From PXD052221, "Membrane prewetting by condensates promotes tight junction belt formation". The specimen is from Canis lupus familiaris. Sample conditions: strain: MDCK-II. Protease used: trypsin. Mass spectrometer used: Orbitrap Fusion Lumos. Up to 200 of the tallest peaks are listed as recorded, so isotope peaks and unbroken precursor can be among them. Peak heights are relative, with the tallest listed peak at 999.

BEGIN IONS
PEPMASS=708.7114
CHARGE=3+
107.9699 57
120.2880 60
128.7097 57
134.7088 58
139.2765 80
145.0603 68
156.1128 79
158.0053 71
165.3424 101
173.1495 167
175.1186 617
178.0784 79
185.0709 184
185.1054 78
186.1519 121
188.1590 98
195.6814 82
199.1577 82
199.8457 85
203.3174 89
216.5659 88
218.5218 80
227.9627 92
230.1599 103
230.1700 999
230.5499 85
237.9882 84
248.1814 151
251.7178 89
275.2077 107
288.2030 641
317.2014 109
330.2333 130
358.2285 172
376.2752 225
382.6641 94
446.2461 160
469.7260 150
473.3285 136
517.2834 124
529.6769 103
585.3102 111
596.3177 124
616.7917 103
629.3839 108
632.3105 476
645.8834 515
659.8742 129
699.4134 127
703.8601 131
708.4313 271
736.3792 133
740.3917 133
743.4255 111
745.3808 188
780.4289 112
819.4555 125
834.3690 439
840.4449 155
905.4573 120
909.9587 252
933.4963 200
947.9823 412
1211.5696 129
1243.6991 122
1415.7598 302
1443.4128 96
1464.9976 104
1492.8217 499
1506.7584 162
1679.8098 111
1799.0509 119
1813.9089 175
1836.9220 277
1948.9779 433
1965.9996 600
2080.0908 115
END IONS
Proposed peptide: (tmt)-SEADSDK(tmt)NTTISELR - 0.99
Chemical formula: C82[13C]8H152N22[15N]2O34
Monoisotopic mass: 2123.1112 Da
Matched intensity: 42%
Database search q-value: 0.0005
Protein's organism: Canis lupus
Observed mass: 2123.112 Da
Order not shown by the fragments: S5-D6, T10-E13
Fragment matches: 175.1186 y1 | 230.1700 tag ion | 288.2030 y2 | 317.2014 b1 | 446.2461 b2 | 517.2834 b3 | 596.3177 b7++ | 632.3105 b4 | 645.8834 y9++ | 703.8601 b9++ | 745.3808 b10-H2O++ | 819.4555 y7 | 834.3690 b6 | 909.9587 b13-H2O++ | 933.4963 y8 | 1492.8217 y11 | 1836.9220 b13